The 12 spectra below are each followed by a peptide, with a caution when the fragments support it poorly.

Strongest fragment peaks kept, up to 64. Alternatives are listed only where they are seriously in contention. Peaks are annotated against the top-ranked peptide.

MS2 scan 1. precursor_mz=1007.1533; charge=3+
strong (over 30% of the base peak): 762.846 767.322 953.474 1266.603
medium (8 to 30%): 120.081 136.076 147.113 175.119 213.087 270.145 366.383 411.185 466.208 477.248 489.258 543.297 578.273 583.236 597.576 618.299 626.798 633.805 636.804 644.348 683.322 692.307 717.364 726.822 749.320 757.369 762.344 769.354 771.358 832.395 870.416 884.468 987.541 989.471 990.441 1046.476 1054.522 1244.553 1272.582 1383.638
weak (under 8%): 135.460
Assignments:
147.113,y1
543.297,y5
644.348,y6
953.474,y9
477.248,y9 2+
1054.522,y10
1266.603,y12
633.805,y12 2+
411.185,b4
583.236,b6
767.322,b8
1383.638,b14
749.320,b8-H2O
213.087,int. DP
Sequence: PSPEGDPSPPPPPMSALVPDTPPDTPPAMK
Confidence: strong
Mass error: +0.9 ppm

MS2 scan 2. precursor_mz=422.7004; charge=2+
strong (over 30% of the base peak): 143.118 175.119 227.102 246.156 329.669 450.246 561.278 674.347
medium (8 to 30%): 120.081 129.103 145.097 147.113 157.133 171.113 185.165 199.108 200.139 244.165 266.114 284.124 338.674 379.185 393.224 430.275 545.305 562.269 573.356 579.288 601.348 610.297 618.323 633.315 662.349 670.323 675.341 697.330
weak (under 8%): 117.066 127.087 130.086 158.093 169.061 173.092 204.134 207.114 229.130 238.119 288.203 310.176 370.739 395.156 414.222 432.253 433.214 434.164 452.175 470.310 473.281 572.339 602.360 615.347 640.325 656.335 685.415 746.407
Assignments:
175.119,y1
246.156,y2
393.224,y3
450.246,y4
579.288,y5
338.674,y6 2+
169.061,b2
266.114,b3
395.156,b4
452.175,b5
158.093,y1-NH3
229.130,y2-NH3
561.278,y5-H2O
329.669,y6-H2O 2+
434.164,b5-H2O
238.119,a3
199.108,int. PE-CO
227.102,int. PE
284.124,int. GPE
120.081,imm F
Sequence: [-18.0106]-EGPEGFAR
Confidence: moderate

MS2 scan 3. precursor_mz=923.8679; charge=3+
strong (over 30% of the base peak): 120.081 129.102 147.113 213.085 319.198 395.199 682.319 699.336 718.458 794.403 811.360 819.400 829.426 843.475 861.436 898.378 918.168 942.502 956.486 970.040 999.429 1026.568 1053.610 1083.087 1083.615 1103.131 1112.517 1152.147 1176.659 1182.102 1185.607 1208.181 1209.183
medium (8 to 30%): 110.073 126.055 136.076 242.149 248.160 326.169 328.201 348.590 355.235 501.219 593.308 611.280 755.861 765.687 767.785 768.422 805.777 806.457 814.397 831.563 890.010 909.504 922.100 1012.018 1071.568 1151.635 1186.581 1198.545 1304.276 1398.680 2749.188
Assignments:
147.113,y1
248.160,y2
319.198,y3
970.040,y17 2+
1026.568,y18 2+
1083.087,y19 2+
1151.635,y20 2+
1208.181,y21 2+
242.149,b3
355.235,b4
718.458,b7
1083.615,b10
1053.610,b19 2+
1103.131,b20 2+
1176.659,b21 2+
129.102,y1-H2O
110.073,imm H
120.081,imm F
1152.147,y20 2+ isotope
Sequence: AAVLLHLLHN[+0.9840]VVRPQDQTVVFVATK
Confidence: strong
Mass error: +4.2 ppm

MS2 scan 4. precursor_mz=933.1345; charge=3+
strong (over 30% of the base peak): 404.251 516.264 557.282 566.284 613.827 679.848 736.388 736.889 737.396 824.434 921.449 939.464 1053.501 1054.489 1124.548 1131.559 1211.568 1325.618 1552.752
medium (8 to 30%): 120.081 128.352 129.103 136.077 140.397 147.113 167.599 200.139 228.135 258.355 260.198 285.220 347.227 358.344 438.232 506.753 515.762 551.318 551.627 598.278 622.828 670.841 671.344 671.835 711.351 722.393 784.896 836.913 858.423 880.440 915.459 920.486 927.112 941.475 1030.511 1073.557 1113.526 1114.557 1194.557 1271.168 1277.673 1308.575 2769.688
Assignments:
147.113,y1
260.198,y2
347.227,y3
404.251,y4
551.318,y5
737.396,y6
824.434,y7
939.464,y8
1053.501,y9
1124.548,y10
1211.568,y11
1325.618,y12
1552.752,y14
598.278,b5
711.351,b6
858.423,b7
1030.511,b9
515.762,b9 2+
1131.559,b10
566.284,b10 2+
622.828,b11 2+
679.848,b12 2+
736.388,b13 2+
836.913,b15 2+
129.103,y1-H2O
921.449,y8-H2O
1194.557,y11-NH3
1308.575,y12-NH3
941.475,b8-H2O
506.753,b9-H2O 2+
1114.557,b10-NH3
557.282,b10-H2O 2+
613.827,b11-H2O 2+
670.841,b12-H2O 2+
671.344,b12-NH3 2+
784.896,b14-NH3 2+
927.112,precursor-NH3 3+
200.139,int. IN-CO
228.135,int. IN
120.081,imm F
516.264,b9 2+ isotope
736.889,b13 2+ isotope
Sequence: KTC[+57.0215]AHLFTATINLNSANDSWFGSLK picked at isotope +1
Confidence: very strong

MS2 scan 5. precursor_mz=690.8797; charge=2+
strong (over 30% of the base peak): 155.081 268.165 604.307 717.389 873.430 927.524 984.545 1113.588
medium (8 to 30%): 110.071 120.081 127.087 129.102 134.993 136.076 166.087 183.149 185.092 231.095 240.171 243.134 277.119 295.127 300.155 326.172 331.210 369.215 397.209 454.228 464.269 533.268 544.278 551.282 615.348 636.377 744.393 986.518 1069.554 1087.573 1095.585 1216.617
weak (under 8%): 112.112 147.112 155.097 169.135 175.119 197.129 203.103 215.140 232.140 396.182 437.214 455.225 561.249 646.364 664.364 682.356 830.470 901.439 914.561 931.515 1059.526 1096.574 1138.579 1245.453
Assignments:
175.119,y1
232.140,y2
331.210,y3
533.268,y5
604.307,y6
717.389,y7
830.470,y8
927.524,y9
464.269,y9 2+
984.545,y10
1113.588,y11
155.081,b2
268.165,b3
397.209,b4
454.228,b5
551.282,b6
664.364,b7
1095.585,y11-H2O
1096.574,y11-NH3
127.087,a2
240.171,a3
369.215,a4
682.356,precursor-NH3 2+
215.140,int. IE-CO
243.134,int. IE
300.155,int. GIE
Sequence: [+26.0157]-AGIEGPLLASDVGR
Confidence: strong
Mass error: +2.9 ppm

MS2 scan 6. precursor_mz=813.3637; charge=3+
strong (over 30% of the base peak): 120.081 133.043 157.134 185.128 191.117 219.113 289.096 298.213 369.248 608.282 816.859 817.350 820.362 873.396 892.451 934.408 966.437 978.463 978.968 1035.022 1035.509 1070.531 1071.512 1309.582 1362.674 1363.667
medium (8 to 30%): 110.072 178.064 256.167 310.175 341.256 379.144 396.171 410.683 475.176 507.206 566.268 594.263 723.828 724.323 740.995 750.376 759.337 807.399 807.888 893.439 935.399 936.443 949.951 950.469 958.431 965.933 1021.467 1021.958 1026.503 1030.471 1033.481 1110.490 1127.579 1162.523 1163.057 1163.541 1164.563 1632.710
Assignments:
608.282,y5
820.362,y7
410.683,y7 2+
934.408,y8
1033.481,y9
1162.523,y10
1309.582,y11
723.828,y12 2+
759.337,y13 2+
1632.710,y14
816.859,y14 2+
873.396,y15 2+
966.437,y16 2+
1030.471,y17 2+
1110.490,y18 2+
219.113,b2
379.144,b3
507.206,b4
1021.467,y17-H2O 2+
1021.958,y17-NH3 2+
191.117,a2
475.176,int. C[+57.0215]QW
110.072,imm H
120.081,imm F
133.043,imm C(cam)
724.323,y12 2+ isotope
Sequence: FAC[+57.0215]QWLN[+0.9840]AHFEVNPDC[+57.0215]SVSR
Confidence: very strong
Mass error: +4.6 ppm

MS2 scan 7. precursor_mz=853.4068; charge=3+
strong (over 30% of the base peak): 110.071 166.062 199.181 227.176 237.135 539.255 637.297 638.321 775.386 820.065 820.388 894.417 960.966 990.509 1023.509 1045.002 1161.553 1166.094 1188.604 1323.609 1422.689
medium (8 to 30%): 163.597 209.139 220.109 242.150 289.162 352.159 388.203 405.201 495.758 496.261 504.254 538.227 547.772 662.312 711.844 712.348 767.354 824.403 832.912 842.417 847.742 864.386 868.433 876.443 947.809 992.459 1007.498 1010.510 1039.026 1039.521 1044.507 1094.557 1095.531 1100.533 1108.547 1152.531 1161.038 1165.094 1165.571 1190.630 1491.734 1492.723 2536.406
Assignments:
289.162,y3
539.255,y5
638.321,y6
775.386,y7
388.203,y7 2+
876.443,y8
1023.509,y9
1094.557,y10
547.772,y10 2+
1323.609,y12
662.312,y12 2+
1422.689,y13
711.844,y13 2+
832.912,y15 2+
868.433,y16 2+
1039.521,y19 2+
1161.553,y21 2+
820.388,y22 3+
237.135,b2
352.159,b3
538.227,b5
637.297,b6
894.417,b8
1007.498,b9
504.254,b9 2+
960.966,b17 2+
767.354,y14-H2O 2+
824.403,y15-NH3 2+
1095.531,y20-NH3 2+
1152.531,y21-H2O 2+
209.139,a2
847.742,precursor-NH3 3+
110.071,imm H
712.348,y13 2+ isotope
Sequence: VHDEGVWALQ[+0.9840]VNDAFTHVYSGGR
Confidence: strong
Mass error: -0.0 ppm

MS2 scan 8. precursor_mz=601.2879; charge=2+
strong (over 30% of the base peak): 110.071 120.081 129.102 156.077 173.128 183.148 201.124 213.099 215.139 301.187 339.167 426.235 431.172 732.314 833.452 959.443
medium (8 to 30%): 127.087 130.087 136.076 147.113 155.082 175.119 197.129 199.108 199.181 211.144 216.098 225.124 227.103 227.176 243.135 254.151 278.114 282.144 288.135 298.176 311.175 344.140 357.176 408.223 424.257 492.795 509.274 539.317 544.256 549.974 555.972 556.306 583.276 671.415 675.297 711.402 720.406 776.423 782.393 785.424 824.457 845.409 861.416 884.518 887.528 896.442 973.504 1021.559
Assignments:
156.077,y1
213.099,y2
344.140,y3
431.172,y4
544.256,y5
675.297,y6
732.314,y7
845.409,y8
959.443,y10
243.135,b2
357.176,b4
225.124,b2-H2O
282.144,b3-H2O
339.167,b4-H2O
509.274,b6-H2O
215.139,a2
110.071,imm H
Sequence: ELGGLGMLSMGH
Confidence: very strong
Mass error: -1.6 ppm

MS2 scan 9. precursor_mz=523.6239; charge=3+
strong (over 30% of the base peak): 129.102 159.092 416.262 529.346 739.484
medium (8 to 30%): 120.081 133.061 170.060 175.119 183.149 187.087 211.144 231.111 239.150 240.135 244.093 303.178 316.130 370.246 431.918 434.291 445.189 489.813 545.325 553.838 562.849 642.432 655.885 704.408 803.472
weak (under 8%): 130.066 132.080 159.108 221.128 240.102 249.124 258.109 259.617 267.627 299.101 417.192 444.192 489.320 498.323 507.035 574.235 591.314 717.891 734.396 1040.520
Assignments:
175.119,y1
303.178,y2
416.262,y3
529.346,y4
642.432,y5
739.484,y6
370.246,y6 2+
434.291,y7 2+
498.323,y8 2+
562.849,y9 2+
655.885,y10 2+
445.189,b3
574.235,b4
1040.520,b8
489.813,y8-NH3 2+
553.838,y9-H2O 2+
231.111,a2
417.192,a3
183.149,int. PL-CO
211.144,int. PL
258.109,int. EQ
316.130,int. WE
444.192,int. WEQ
120.081,imm F
159.092,imm W
Sequence: [-18.0106]-EFWEQKPLLIQR
Confidence: moderate

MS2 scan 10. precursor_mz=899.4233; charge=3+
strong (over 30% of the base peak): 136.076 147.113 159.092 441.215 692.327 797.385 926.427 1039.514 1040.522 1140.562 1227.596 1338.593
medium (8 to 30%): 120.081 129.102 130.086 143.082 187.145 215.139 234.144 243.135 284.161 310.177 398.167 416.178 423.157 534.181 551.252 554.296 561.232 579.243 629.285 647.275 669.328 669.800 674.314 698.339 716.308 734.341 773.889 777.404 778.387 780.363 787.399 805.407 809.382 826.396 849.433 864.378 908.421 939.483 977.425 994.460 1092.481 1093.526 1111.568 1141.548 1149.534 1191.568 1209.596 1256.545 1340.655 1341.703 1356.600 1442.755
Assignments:
147.113,y1
310.177,y2
441.215,y3
554.296,y4
669.328,y5
797.385,y6
926.427,y7
1039.514,y8
1140.562,y9
1227.596,y10
1191.568,y20 2+
143.082,b2
416.178,b5
579.243,b6
692.327,b7
805.407,b8
1092.481,b11
1356.600,b13
129.102,y1-H2O
130.086,y1-NH3
780.363,y6-NH3
908.421,y7-H2O
1209.596,y10-H2O
994.460,y17-NH3 2+
398.167,b5-H2O
561.232,b6-H2O
674.314,b7-H2O
787.399,b8-H2O
1338.593,b13-H2O
187.145,int. TL-CO
215.139,int. TL
243.135,int. LE
136.076,imm Y
1040.522,y8 isotope
Sequence: AADGTYILN[+0.9840]GDYTLSTLEQDIMYK
Confidence: strong
Mass error: -3.5 ppm

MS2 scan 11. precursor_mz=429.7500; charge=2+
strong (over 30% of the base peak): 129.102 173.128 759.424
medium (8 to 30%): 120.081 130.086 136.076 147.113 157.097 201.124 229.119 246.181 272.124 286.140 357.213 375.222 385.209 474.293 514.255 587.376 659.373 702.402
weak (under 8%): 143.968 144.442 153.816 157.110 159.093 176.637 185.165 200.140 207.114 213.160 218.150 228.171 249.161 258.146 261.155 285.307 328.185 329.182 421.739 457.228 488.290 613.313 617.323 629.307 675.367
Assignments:
147.113,y1
246.181,y2
375.222,y3
474.293,y4
587.376,y5
702.402,y6
759.424,y7
157.097,b2
272.124,b3
385.209,b4
613.313,b6
130.086,y1-NH3
228.171,y2-H2O
357.213,y3-H2O
129.102,a2
185.165,int. LV-CO
201.124,int. DL-CO
213.160,int. LV
229.119,int. DL
286.140,int. GDL
328.185,int. DLV
457.228,int. DLVE
Sequence: VGDLVEVK
Confidence: moderate
Other candidates: VGDIVEVK, very weak
The sequence fits with Ile and with Leu.

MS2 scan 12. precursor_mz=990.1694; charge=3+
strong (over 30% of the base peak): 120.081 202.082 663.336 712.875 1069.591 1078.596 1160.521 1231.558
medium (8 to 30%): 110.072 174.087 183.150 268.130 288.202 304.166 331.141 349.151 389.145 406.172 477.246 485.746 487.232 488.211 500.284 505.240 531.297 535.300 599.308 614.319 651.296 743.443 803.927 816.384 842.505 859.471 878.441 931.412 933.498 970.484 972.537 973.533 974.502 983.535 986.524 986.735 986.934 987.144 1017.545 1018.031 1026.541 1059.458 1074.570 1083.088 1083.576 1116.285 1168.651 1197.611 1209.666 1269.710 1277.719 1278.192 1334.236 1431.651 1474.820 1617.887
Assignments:
288.202,y2
500.284,y4
614.319,y5
816.384,y7
931.412,y8
1059.458,y9
1160.521,y10
1231.558,y11
1431.651,y13
970.484,b8
485.746,b8 2+
1197.611,b10
599.308,b10 2+
663.336,b11 2+
712.875,b12 2+
803.927,b14-H2O 2+
Sequence: [+57.0215]-KPSETQELVQQVLSLATQDSDNPDLR
Confidence: very weak
Other candidates: KPSETQE[+57.0215]LVQQVLSLATQDSDNPDLR, very weak; KPSE[+57.0215]TQELVQQVLSLATQDSDNPDLR, very weak; K[+57.0215]PSETQELVQQVLSLATQDSDNPDLR, very weak
Same sequence; the site is what is uncertain.

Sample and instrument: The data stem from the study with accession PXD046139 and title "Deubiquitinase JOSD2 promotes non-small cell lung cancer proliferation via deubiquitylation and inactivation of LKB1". The sample is from Homo sapiens. Sample conditions: material: cell lysate affinity pull-down. Proteolysis: trypsin. The instrument was Q Exactive Plus, and the fragmentation method was HCD.